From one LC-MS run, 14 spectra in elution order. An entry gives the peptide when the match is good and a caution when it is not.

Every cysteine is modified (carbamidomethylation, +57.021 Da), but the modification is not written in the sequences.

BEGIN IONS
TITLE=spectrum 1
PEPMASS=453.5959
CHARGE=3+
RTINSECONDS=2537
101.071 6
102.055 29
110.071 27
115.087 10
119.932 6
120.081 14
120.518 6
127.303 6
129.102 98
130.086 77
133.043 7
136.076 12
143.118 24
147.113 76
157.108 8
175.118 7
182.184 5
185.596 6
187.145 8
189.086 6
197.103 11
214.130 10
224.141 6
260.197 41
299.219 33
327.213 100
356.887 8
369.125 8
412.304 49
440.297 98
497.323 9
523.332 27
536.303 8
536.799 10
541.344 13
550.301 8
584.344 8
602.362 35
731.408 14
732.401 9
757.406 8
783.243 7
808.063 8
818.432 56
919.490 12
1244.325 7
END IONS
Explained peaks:
102.055 imm E
129.102 y1-18
130.086 y1-17
147.113 y1
189.086 TS internal
197.103 b2-17
214.130 b2
260.197 y2
299.219 a3
327.213 b3
412.304 a4
440.297 b4
523.332 b5-18
541.344 b5
550.301 b10^2
584.344 y5-18
602.362 y5
731.408 y6
757.406 b7
818.432 y7
919.490 y8
Candidate: RGLLTSEGREIK
Probability correct: 99%
Could also be: nothing close
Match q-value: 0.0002

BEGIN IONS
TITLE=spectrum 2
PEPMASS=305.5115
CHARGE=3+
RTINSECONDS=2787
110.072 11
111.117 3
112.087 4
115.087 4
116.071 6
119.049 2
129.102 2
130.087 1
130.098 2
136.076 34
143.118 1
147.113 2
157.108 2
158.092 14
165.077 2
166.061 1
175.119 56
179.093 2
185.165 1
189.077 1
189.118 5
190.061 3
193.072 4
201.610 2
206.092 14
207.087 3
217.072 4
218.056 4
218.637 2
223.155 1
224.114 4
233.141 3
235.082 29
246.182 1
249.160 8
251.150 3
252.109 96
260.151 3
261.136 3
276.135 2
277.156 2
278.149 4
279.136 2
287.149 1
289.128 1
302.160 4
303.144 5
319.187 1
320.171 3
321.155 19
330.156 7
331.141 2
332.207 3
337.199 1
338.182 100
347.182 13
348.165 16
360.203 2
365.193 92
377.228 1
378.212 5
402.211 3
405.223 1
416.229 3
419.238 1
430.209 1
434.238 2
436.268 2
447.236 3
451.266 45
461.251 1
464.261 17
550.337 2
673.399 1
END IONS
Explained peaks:
110.072 imm H
112.087 imm R-17
136.076 imm Y
157.108 y1-18
158.092 y1-17
175.119 y1
223.155 HL-28 internal
224.114 a2
235.082 b2-17
249.160 LY-28 internal
251.150 HL internal
252.109 b2
277.156 LY internal
320.171 y2-18
321.155 y2-17
337.199 a3
338.182 y2
347.182 b3-18
348.165 b3-17
365.193 b3
434.238 y3-17
436.268 a4
447.236 b4-17
451.266 y3
464.261 b4
550.337 y4
Candidate: NHLVLYR
Probability correct: 99%
Could also be: nothing close
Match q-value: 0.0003

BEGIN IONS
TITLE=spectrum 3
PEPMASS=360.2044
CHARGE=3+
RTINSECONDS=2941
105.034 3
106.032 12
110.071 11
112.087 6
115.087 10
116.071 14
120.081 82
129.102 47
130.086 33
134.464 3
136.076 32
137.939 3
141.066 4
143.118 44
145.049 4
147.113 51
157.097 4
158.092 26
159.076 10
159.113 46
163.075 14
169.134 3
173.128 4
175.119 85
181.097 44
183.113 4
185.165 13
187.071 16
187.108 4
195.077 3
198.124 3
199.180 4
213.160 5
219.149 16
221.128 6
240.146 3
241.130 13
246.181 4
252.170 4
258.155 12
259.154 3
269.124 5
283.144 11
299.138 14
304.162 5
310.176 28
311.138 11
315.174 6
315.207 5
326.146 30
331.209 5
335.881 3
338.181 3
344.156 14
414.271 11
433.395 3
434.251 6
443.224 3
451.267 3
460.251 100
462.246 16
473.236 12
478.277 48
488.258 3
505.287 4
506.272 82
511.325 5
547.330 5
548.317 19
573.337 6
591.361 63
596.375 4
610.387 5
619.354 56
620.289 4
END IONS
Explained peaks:
112.087 imm R-17
120.081 imm F
129.102 VG-28 internal
157.097 VG internal
158.092 y1-17
159.076 GE-28 internal
175.119 y1
181.097 y3^2
185.165 LV-28 internal
187.071 GE internal
213.160 LV internal
240.146 b2-18
241.130 b2-17
258.155 b2
304.162 y2
310.176 b5^2
331.209 a3
344.156 y3-17
443.224 y4-17
460.251 y4
478.277 a4
488.258 b4-18
506.272 b4
573.337 y5
591.361 a5
619.354 b5
Candidate: TRTFLVGER
Probability correct: 99%
Could also be: nothing close
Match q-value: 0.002

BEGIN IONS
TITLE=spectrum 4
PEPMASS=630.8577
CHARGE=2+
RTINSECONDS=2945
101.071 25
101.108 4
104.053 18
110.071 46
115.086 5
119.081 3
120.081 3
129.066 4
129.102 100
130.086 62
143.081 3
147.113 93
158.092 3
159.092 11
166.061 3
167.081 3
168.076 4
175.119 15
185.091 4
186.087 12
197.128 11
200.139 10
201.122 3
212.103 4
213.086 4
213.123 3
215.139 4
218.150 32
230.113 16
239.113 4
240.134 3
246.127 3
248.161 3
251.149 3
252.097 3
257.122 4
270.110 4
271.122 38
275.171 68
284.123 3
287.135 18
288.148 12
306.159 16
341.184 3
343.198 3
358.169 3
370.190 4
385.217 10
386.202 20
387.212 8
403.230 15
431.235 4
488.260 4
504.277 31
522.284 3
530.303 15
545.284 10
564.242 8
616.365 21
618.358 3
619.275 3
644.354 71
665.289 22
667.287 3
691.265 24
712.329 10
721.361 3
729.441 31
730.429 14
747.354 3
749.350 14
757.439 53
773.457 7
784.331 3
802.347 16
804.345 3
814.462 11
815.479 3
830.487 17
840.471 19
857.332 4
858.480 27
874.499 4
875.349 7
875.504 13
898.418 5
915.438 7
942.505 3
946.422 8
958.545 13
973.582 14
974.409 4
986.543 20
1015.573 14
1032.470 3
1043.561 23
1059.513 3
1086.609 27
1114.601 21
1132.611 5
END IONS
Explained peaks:
101.071 imm Q
101.108 imm K
104.053 imm M
129.066 GA internal
129.102 y1-18
130.086 y1-17
147.113 y1
158.092 QG-28 internal
186.087 QG internal
197.128 IT-18 internal
200.139 y2-18
201.122 y2-17
212.103 TQ-18 internal
215.139 IT internal
218.150 y2
230.113 TQ internal
257.122 QGA internal
271.122 b2-17
275.171 y3
287.135 TQG internal
288.148 b2
343.198 ITQ internal
358.169 TQGA internal
370.190 b3-17
385.217 y4-18
386.202 y4-17
387.212 b3
403.230 y4
488.260 b4
504.277 y5
522.284 b10^2
545.284 b5
644.354 b6
729.441 a7
757.439 b7
773.457 y8
830.487 a8
840.471 b8-18
858.480 b8
874.499 y9
958.545 a9
986.543 b9
1015.573 a10
1043.561 b10
1086.609 a11
1114.601 b11
Candidate: MRVTGVITQGAK
Probability correct: 99%
Could also be: nothing close
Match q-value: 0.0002

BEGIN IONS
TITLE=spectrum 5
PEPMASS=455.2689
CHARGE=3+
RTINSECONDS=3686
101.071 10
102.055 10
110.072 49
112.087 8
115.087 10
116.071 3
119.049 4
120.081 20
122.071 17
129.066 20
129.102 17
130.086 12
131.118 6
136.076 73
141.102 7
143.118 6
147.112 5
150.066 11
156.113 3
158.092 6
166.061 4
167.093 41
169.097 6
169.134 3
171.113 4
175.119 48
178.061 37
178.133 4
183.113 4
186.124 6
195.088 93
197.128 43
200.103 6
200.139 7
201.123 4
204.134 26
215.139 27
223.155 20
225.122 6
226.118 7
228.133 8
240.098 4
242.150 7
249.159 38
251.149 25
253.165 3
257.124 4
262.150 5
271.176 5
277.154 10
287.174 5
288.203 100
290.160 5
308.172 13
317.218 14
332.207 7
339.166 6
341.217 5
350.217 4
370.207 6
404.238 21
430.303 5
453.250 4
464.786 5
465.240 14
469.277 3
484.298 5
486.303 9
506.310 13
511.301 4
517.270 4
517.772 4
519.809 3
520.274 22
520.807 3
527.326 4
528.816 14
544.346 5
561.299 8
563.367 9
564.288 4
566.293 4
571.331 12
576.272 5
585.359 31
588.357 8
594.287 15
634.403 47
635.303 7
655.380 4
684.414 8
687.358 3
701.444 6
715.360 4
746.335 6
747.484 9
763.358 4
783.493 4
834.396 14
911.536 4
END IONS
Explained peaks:
101.071 imm Q
110.072 imm H
112.087 imm R-17
158.092 y1-17
167.093 a2
175.119 y1
195.088 b2
290.160 b3-18
308.172 b3
341.217 QVL internal
370.207 LQQ internal
464.786 y8^2
469.277 LQQV internal
484.298 y4-17
519.809 y9-18^2
528.816 y9^2
564.288 b5
571.331 y5-17
585.359 y10^2
588.357 y5
684.414 y6-17
701.444 y6
911.536 y8-17
Candidate: GHLQQVLSGLRR
Probability correct: 99%
Could also be: nothing close
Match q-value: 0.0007
Protein match: Tubulin-specific chaperone D (Tbcd, Q8BYA0)

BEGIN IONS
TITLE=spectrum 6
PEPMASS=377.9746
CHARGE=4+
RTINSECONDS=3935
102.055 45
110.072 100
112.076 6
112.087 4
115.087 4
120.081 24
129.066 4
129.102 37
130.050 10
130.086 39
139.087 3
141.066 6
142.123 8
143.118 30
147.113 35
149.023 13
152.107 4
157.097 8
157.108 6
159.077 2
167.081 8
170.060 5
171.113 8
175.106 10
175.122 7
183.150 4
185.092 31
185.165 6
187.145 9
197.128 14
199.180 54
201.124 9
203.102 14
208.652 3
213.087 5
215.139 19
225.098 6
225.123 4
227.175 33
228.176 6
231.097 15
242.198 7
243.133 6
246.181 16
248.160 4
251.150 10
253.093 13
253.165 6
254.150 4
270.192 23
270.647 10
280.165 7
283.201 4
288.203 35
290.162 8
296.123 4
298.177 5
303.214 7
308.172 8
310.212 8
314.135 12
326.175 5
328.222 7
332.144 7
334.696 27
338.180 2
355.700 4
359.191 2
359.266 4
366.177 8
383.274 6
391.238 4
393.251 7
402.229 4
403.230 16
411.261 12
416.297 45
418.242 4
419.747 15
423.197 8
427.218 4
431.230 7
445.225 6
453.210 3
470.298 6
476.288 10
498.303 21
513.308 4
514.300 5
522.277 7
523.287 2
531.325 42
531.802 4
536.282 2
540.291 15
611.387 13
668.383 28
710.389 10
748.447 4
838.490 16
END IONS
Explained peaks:
102.055 imm E
110.072 imm H
112.087 imm R-17
129.102 y1-18
130.086 y1-17
143.118 IG-28 internal
147.113 y1
171.113 IG internal
175.106 TT-28 internal
185.092 TT-18 internal
187.145 LT-28 internal
197.128 LT-18 internal
199.180 a2
203.102 TT internal
208.652 y3^2
213.087 TE-18 internal
215.139 LT internal
225.098 HD-28 internal
225.123 EI-18 internal
227.175 b2
231.097 TE internal
242.198 LR-28 internal
243.133 EI internal
251.150 LH internal
253.093 HD internal
270.192 LR internal
280.165 y7^3
303.214 y2
308.172 GLH internal
310.212 b3-18
314.135 TTE-18 internal
328.222 b3
332.144 TTE internal
334.696 y5^2
366.177 LHD internal
391.238 y6^2
411.261 b4-18
416.297 y3
419.747 y7^2
423.197 GLHD internal
476.288 y8^2
513.308 y4-18
514.300 y4-17
522.277 HDLR internal
531.325 y4
531.802 y9-18^2
668.383 y5
838.490 y7
Candidate: ILTTEIGLHDLRK
Probability correct: 99%
Could also be: nothing close
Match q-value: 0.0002

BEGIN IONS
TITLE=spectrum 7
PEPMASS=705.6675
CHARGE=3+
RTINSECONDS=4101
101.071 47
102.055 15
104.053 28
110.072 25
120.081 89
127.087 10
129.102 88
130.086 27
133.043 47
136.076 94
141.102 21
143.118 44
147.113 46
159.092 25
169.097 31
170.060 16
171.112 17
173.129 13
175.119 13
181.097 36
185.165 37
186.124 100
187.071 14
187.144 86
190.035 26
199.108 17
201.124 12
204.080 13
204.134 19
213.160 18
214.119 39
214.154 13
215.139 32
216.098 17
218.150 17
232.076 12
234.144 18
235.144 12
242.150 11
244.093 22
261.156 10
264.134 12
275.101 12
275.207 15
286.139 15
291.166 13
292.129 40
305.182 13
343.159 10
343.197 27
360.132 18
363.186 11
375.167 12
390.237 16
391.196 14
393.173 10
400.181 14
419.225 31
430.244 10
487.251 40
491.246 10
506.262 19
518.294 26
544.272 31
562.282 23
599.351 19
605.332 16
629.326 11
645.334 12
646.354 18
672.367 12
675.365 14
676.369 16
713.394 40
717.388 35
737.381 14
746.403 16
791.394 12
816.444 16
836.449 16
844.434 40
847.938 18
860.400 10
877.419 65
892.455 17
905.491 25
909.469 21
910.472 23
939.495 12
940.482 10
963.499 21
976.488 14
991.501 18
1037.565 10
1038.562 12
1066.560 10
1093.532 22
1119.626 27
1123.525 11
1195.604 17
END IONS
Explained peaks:
101.071 imm Q
129.102 y1-18
130.086 y1-17
133.043 imm C(cam)
136.076 imm Y
147.113 y1
187.144 a2
215.139 b2
234.144 y2
286.139 VAD internal
305.182 y3
343.197 b3
360.132 CAQ internal
391.196 QYV internal
419.225 y4
506.262 b4
518.294 y5
605.332 b5
629.326 y6-17
646.354 y6
676.369 b6
717.388 y7
791.394 b7
877.419 y8
976.488 y9
Candidate: TLQYVADSCTVCAQVNASK
Probability correct: 99%
Could also be: nothing close
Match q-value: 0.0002

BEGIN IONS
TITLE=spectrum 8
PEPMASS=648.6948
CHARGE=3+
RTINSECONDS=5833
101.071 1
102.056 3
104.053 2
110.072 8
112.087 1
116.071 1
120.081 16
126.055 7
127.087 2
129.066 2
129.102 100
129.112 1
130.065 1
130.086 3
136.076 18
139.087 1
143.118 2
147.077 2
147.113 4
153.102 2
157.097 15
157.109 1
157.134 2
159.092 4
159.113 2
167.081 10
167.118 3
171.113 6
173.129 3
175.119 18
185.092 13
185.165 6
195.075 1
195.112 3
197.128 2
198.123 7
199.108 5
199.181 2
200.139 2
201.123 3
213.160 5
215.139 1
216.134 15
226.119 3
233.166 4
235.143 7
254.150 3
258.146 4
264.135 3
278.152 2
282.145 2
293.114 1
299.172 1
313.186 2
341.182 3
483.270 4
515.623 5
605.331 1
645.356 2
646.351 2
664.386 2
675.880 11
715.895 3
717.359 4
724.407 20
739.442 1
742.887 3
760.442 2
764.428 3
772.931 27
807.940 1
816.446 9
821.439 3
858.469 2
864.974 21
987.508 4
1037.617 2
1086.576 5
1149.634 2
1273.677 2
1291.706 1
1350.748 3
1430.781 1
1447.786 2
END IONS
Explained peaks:
102.056 imm E
112.087 imm R-17
120.081 imm F
129.112 imm R
157.097 b3^2
157.109 y1-18
175.119 y1
198.123 b2-18
199.108 b2-17
216.134 b2
264.135 PSP-18 internal
282.145 PSP internal
313.186 b3
664.386 y5
675.880 y11^2
715.895 y12-17^2
724.407 y12^2
760.442 y6-17
772.931 y13^2
807.940 y14-17^2
816.446 y14^2
864.974 y15^2
1037.617 y8
1149.634 y9-17
1350.748 y11
1430.781 y12-17
Candidate: SKPSPPPSEFLLSVFRR
Probability correct: 99%
Could also be: nothing close
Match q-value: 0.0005
Protein match: Glyco-gag polyprotein (A0A068F126)

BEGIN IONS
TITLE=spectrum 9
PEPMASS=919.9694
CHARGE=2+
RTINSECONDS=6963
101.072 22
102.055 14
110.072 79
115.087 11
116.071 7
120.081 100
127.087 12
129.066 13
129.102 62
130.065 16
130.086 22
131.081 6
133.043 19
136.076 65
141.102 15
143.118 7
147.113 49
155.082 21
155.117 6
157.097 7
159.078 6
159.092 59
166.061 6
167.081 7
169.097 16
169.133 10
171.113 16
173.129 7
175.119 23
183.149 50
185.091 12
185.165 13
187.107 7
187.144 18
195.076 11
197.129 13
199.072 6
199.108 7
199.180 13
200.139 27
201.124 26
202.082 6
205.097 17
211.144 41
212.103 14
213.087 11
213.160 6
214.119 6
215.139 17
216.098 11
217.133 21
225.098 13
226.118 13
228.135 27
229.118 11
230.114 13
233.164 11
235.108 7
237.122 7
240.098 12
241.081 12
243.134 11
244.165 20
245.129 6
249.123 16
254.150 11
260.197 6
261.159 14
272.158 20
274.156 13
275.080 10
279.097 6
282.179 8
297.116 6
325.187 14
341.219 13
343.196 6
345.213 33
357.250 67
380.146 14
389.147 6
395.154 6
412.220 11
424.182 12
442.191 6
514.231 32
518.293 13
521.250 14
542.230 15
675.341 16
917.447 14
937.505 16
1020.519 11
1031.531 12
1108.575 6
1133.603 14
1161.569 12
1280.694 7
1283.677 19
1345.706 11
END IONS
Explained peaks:
101.072 a1
102.055 imm E
120.081 imm F
129.102 y1-18
130.086 y1-17
147.113 y1
230.114 a2
240.098 b2-18
241.081 b2-17
260.197 y2
297.116 b3-18
357.250 y3
395.154 b4-17
542.230 b5-17
1020.519 y9
1133.603 y10
1280.694 y11
Candidate: QEGPFFLDFNSTVPIK
Probability correct: 90%
Could also be: nothing close
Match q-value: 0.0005
Protein match: Calpain-7 (Capn7, Q9R1S8)

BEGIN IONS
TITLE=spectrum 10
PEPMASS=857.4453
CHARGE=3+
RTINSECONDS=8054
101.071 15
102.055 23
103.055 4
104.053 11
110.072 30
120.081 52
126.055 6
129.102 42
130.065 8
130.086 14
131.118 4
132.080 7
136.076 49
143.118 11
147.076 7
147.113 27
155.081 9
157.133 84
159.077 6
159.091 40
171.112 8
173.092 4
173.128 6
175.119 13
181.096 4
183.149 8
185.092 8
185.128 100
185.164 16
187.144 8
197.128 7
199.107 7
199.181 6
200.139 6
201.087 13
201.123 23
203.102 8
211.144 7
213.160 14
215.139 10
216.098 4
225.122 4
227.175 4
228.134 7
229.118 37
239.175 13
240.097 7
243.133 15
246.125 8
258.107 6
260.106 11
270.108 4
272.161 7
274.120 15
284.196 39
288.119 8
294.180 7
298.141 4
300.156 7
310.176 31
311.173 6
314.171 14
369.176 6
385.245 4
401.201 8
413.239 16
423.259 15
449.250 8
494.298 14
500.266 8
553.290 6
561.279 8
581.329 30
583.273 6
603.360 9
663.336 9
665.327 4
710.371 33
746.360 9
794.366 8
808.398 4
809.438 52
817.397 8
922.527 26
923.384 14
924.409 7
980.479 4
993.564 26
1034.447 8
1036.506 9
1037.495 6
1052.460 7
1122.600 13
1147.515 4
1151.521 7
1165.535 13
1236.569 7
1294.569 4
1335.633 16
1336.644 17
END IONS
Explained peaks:
102.055 imm E
110.072 imm H
129.102 y1-18
130.086 y1-17
136.076 imm Y
147.076 y2-17^2
147.113 y1
157.133 a2
159.077 SA internal
171.112 PT-28 internal
173.092 EA-28 internal
181.096 PT-18 internal
185.128 b2
185.164 LV-28 internal
187.144 TL-28 internal
197.128 TL-18 internal
199.107 PT internal
201.087 EA internal
201.123 VE-28 internal
213.160 LV internal
215.139 TL internal
225.122 EL-18 internal
229.118 VE internal
243.133 EL internal
270.108 ESA-18 internal
272.161 SAL internal
284.196 b3
288.119 ESA internal
310.176 y2
314.171 LEA internal
385.245 a4
401.201 ESAL internal
413.239 b4
423.259 y3
449.250 PTLH internal
494.298 y4
553.290 y10-17^2
581.329 y5
665.327 PTLHSE internal
710.371 y6
809.438 y7
922.527 y8
993.564 y9
1122.600 y10
1335.633 b12
1336.644 b12 13C
Candidate: ALVEPTLHSEEELEAIVESALYK
Probability correct: 99%
Could also be: nothing close
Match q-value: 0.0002
Protein match: Ras and Rab interactor 3 (Rin3, P59729)

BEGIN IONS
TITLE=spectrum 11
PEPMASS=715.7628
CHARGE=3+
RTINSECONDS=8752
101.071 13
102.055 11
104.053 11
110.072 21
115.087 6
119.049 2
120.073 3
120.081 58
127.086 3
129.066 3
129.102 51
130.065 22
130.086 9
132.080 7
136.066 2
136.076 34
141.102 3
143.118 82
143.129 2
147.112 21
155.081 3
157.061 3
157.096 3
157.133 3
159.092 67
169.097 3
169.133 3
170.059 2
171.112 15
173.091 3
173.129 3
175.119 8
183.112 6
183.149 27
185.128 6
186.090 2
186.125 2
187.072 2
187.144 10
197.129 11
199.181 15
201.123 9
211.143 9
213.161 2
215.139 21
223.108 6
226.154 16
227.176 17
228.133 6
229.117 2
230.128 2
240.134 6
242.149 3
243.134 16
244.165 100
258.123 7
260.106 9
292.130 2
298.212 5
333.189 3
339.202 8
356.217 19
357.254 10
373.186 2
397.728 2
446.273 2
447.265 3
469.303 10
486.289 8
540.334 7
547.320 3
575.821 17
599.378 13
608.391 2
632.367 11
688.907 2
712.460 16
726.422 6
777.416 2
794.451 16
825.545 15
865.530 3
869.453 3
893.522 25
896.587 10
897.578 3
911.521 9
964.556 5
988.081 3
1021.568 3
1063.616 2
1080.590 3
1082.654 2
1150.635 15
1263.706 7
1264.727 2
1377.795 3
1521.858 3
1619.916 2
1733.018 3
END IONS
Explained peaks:
101.071 imm Q
102.055 imm E
129.102 y1-18
130.086 y1-17
143.118 a2
147.112 y1
159.092 imm W
171.112 b2
226.154 y2-18
244.165 y2
298.212 ALL internal
339.202 PLQ internal
356.217 LLE internal
357.254 y3
469.303 LLLE internal
486.289 y4
599.378 y5
608.391 PLQLR internal
712.460 y6
825.545 y7
896.587 y8
964.556 b9
988.081 y17^2
1063.616 b10
1082.654 y9
Candidate: GIPLQLRGEVWALLLEIPK
Probability correct: 99%
Could also be: nothing close
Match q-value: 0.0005

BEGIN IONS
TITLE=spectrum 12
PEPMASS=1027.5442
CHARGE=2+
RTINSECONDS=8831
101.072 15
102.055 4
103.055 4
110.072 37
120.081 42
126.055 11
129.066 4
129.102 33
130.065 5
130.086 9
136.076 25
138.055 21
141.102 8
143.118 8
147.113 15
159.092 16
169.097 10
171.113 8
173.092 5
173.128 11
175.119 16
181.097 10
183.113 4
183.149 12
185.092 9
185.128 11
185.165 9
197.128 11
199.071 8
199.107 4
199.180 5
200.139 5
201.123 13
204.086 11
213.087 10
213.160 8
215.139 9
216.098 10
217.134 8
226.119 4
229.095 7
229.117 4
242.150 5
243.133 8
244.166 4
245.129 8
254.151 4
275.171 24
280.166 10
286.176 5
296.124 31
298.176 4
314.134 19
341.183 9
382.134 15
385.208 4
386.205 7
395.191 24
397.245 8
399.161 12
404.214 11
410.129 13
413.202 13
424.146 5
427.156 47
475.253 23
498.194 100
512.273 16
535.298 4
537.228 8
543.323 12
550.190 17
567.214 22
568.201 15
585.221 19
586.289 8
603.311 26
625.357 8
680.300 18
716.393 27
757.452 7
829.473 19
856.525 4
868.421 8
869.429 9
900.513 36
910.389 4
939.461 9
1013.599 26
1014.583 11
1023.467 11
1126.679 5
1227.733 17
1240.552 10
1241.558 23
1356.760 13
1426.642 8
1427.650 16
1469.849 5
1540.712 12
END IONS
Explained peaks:
101.072 imm Q
102.055 imm E
129.066 GA internal
129.102 y1-18
130.086 y1-17
147.113 y1
185.128 LA internal
197.128 TL-18 internal
199.071 b2
200.139 y2-18
201.123 y2-17
215.139 TL internal
229.095 NN internal
242.150 LQ internal
243.133 LE internal
275.171 y3
386.205 y4-18
399.161 a4
404.214 y4
410.129 b4-17
427.156 b4
475.253 y5
498.194 b5
567.214 b6-18
568.201 b6-17
585.221 b6
586.289 y6-17
603.311 y6
680.300 b7-18
716.393 y7
829.473 y8
900.513 y9
910.389 b9-18
1013.599 y10
1023.467 b10-18
1126.679 y11
1227.733 y12
1356.760 y13
1469.849 y14
Candidate: [-17.0265]-QSNNASLETLLALLQAEGAK
Probability correct: 99%
Could also be: nothing close
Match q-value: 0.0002
Protein match: Vacuolar protein sorting-associated protein 37B (Vps37b, Q8R0J7)

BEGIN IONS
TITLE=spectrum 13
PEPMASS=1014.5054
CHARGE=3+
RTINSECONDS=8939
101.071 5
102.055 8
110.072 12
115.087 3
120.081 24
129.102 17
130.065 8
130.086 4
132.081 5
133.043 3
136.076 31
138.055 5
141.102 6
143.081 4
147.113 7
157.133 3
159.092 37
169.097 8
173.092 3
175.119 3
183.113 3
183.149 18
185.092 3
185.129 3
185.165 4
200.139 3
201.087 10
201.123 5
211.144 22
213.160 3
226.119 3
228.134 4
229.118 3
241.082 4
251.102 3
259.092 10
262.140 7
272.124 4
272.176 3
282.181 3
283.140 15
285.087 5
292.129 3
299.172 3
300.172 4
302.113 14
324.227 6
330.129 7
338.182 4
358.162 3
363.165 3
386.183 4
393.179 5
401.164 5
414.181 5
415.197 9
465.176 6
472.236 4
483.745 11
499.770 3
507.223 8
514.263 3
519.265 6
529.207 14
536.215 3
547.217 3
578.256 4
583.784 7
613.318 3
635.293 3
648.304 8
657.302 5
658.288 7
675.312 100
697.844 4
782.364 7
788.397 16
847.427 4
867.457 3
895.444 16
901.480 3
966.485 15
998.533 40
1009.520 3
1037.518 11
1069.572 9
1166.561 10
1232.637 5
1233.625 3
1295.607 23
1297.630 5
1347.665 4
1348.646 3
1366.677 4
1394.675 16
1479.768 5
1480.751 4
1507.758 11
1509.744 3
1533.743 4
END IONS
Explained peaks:
102.055 imm E
115.087 AA-28 internal
120.081 imm F
129.102 y1-18
130.086 y1-17
136.076 imm Y
141.102 PA-28 internal
143.081 AA internal
147.113 y1
157.133 IA-28 internal
159.092 imm W
169.097 PA internal
173.092 AE-28 internal
183.149 IP-28 internal
185.092 AP[+15.9949] internal
185.129 IA internal
185.165 VI-28 internal
201.087 AE internal
201.123 EV-28 internal
211.144 IP internal
213.160 VI internal
229.118 EV internal
241.082 EE-18 internal
259.092 EE internal
262.140 y2
272.124 AAE internal
272.176 IW-28 internal
282.181 IPA internal
283.140 PAN internal
300.172 IW internal
330.129 AEE internal
358.162 EEV internal
386.183 y7-17^2
393.179 y3
401.164 AAEE internal
414.181 PANM internal
472.236 b3
483.745 b7^2
507.223 y4
519.265 b8^2
529.207 PANMD internal
578.256 y5
583.784 b9^2
635.293 b4
648.304 b10^2
657.302 y6-18
658.288 y6-17
675.312 y6
697.844 b11^2
782.364 b5
788.397 y7
847.427 b13^2
867.457 a6
895.444 b6
966.485 b7
1009.520 a8
1037.518 b8
1166.561 b9
1295.607 b10
1348.646 y12
1366.677 a11
1394.675 b11
1479.768 a12
1507.758 b12
Candidate: RWEYFIAAEEVIWNYAP[+15.9949]VIPANMDK
Probability correct: 65%
Could also be: RWEYFIAAEEVIW[+15.9949]NYAPVIPANMDK (confidence 20%)
The site of the modification is ambiguous.
Protein match: Coagulation factor V (F5, O88783)

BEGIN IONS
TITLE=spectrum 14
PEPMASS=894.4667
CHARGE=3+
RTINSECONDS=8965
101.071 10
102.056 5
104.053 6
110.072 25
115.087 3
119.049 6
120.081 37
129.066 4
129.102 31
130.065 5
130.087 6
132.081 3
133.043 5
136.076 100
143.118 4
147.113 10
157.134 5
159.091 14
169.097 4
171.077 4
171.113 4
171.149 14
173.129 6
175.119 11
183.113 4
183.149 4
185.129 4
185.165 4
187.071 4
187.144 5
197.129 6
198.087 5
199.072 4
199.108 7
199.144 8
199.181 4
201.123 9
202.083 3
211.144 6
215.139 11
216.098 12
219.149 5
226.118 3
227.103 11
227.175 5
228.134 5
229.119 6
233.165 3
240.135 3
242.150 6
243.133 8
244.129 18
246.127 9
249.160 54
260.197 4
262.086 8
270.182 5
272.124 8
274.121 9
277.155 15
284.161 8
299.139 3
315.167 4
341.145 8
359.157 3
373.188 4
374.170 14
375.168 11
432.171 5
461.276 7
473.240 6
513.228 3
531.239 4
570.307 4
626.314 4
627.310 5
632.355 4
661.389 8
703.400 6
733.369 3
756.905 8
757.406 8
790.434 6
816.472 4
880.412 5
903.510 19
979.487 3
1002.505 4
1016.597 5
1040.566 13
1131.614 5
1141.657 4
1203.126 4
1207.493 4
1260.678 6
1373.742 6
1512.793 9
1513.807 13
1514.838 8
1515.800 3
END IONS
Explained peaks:
102.056 imm E
104.053 imm M
129.102 y1-18
130.087 y1-17
136.076 imm Y
147.113 y1
249.160 a2
260.197 y2
277.155 b2
315.167 SIN internal
432.171 TNTD internal
461.276 y4
473.240 VLEM internal
661.389 y6
790.434 y7
903.510 y8
1002.505 b17-17^2
1016.597 y9
1131.614 y10
1203.126 y21^2
1260.678 y11
1373.742 y12
Candidate: YITNTDVLEMKLEDILESINSIK
Probability correct: 99%
Could also be: nothing close
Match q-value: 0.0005
Protein match: Transmembrane emp24 domain-containing protein 5 (Tmed5, Q9CXE7)

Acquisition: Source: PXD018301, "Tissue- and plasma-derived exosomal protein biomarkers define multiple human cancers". Species in the dataset: Homo sapiens and Mus musculus. Sample details: strain: Pan02 (pancreatic cancer cell line); material: exosomes from cell culture supernatant; extract: sequential ultracentrifugation, tryptic digest. Protein digestion was performed with trypsin. Ions fragmented via HCD.